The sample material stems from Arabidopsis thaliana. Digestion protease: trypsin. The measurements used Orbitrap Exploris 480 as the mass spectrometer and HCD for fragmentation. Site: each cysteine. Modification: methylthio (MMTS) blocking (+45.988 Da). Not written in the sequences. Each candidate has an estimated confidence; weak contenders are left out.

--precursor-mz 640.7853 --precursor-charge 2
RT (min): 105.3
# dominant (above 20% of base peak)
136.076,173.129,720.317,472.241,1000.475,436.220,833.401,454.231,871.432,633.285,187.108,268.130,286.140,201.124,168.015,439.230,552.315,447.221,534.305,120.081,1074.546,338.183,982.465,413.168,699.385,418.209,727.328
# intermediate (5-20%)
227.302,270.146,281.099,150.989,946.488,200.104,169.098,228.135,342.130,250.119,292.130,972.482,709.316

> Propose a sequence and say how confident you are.
SLHTLFGDELC (99%)

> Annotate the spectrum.
- 173.129: a2+
- 1000.475: b9+
- 436.220: b8++
- 871.432: b8+
- 201.124: b2+
- 168.015: y1+
- 439.230: b4+
- 552.315: b5+
- 534.305: b5-H2O+
- 120.081: imm(F)
- 338.183: b3+
- 982.465: b9-H2O+
- 699.385: b6+
- 281.099: y2+
- 972.482: a9+